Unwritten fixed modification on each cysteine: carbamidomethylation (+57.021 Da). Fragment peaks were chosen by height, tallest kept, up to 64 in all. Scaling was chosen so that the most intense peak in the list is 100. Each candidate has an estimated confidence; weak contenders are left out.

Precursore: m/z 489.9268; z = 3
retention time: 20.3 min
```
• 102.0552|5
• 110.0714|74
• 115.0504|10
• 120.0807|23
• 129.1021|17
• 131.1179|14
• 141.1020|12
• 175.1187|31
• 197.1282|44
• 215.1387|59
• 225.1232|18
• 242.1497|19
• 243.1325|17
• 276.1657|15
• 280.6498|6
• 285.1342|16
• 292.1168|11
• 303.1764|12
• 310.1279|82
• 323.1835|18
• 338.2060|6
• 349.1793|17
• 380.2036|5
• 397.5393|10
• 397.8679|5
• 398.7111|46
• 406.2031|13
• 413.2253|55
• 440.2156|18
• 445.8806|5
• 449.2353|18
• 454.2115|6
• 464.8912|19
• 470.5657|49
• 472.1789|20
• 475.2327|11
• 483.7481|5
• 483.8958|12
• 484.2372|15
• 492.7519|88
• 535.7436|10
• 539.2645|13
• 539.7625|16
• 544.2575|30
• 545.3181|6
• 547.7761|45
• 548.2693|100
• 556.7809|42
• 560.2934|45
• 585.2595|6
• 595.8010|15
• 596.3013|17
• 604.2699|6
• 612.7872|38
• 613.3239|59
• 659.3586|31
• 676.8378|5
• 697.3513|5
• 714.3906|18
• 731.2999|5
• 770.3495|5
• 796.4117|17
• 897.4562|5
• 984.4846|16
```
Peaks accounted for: y1 +R 175.1187, y2 +Q 303.1764, y3 +K(gg) 545.3181, y4 +N 659.3586, y5 +H 796.4117, y5 2+ 398.7111, y6 +T 897.4562, y6 2+ 449.2353, y7 +S 984.4846, y7 2+ 492.7519, y8 2+ +Q 556.7809, y9 2+ +L 613.3239, b2 +EL 243.1325, y7-H2O 2+ 483.7481, y7-NH3 2+ 484.2372, y8-H2O 2+ 547.7761, y8-NH3 2+ 548.2693, b2-H2O 225.1232, b3-H2O 338.2060, a1 102.0552, a2 215.1387, LQ internal 242.1497, immonium H 110.0714
Possible peptides:
#1 ELLQSTHNK(gg)QR [0.99]
Elemental formula: C60H102N22O21 | Calculated monoisotopic mass: 1466.7590 Da | Precursor mass error: -0.3 ppm | Matched intensity: 50% | Source protein: Small ribosomal subunit protein mS29 (Dap3, Q9ER88) | Residues: 160-170

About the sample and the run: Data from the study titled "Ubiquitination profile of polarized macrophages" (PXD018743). Source species: Mus musculus. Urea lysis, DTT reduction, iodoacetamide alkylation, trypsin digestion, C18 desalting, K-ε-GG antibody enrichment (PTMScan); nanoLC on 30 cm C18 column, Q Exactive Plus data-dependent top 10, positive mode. Experimental condition: material: macrophages; treatment: vehicle (PBS); extract: K-ε-GG ubiquitin remnant peptide enrichment. Digested with trypsin. Fragmentation was done with HCD.